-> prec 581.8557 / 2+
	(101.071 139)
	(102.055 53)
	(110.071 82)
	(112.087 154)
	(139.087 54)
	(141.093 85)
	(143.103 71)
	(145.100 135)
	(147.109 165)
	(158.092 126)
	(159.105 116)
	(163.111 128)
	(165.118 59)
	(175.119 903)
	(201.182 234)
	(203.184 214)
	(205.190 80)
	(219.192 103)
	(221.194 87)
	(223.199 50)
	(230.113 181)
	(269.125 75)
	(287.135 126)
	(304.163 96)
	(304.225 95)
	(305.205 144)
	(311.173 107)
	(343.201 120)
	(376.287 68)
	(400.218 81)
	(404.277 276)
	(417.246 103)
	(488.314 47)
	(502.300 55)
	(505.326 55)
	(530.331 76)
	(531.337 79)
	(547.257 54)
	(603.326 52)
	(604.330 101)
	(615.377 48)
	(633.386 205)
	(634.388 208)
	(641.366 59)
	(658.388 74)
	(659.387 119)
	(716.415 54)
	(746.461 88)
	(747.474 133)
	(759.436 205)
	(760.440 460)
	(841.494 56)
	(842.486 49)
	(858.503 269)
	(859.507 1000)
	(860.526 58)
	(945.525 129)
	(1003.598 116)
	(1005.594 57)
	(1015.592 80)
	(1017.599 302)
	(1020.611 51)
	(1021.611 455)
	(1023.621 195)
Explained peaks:
ion	m/z
Q immonium	101.071
E immonium	102.055
R-NH3 immonium	112.087
y1-NH3+	158.092
y1+	175.119
y2-NH3+	287.135
y2+	304.163
a1+	376.287
y3-NH3+	400.218
b1+	404.277
y3+	417.246
b2+	505.326
y4+	530.331
b3-H2O+	615.377
b3+	633.386
y5-NH3+	641.366
y5+	658.388
b4+	746.461
y6+	759.436
Best hit: (itraq8)-VTQLLER
Match probability: 99%
Other possibilities: none in contention
Mods: an iTRAQ 8-plex tag on the N-terminus
Formula: C44[13C]7H91N14[15N]O15
Calculated mass: 1161.7024 Da
Explained intensity: 31%
Cleavages seen: 6 of 6

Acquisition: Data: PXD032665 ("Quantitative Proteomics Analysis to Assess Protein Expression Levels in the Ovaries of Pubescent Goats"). Organism(s): Capra hircus. Sample details: strain: Anhui white goat; material: ovary; itraq mix: prepubertal and pubertal ovaries. Digestion protease: trypsin. What were the spectra measured on? Q Exactive HF.